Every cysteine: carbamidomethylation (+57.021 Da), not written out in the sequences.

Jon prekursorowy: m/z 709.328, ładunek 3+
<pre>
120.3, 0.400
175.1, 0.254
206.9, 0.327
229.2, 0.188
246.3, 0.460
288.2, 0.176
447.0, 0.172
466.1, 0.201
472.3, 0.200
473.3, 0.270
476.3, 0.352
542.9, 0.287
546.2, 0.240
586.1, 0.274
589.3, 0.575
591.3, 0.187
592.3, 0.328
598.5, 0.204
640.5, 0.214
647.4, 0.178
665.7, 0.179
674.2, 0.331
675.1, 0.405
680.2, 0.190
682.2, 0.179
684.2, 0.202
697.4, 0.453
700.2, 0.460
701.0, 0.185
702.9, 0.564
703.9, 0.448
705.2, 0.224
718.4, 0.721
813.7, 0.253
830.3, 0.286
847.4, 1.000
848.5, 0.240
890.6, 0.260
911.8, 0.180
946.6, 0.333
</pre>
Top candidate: VSDGPFASFNGTVEEIDDAR [fairly confident]
Elemental formula: C91H136N24O35
Calculated mass: 2124.9600 Da
Matched intensity: 45%
Bonds covered: 8 of 19
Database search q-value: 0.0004
Source protein: Transcription termination/antitermination protein NusG (nusG, A0A1S1P0P0)
Residues: 132-151
Observed mass: 2124.962 Da
Residues whose order the peaks leave open: V1-A7, S8-T12
Annotated peaks: 120.3 is imm. F | 175.1 is y1 | 246.3 is y2 | 476.3 is y4 | 589.3 is y5 | 640.5 is b13(2+) | 674.2 is b7 | 705.2 is b14(2+) | 718.4 is y6 | 830.3 is y7-NH3 | 847.4 is y7 | 848.5 is y7 M+1 | 890.6 is b9-H2O | 946.6 is y8

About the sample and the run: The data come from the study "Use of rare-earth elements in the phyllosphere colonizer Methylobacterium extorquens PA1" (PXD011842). Source species: Methylorubrum extorquens PA1. Sample details: strain: PA1; material: bacterial cells; setting: in planta (Arabidopsis thaliana phyllosphere). Protease for the digest: trypsin. Instrument and fragmentation method: Orbitrap Fusion, HCD. Fragment m/z values are accurate only to about 0.5.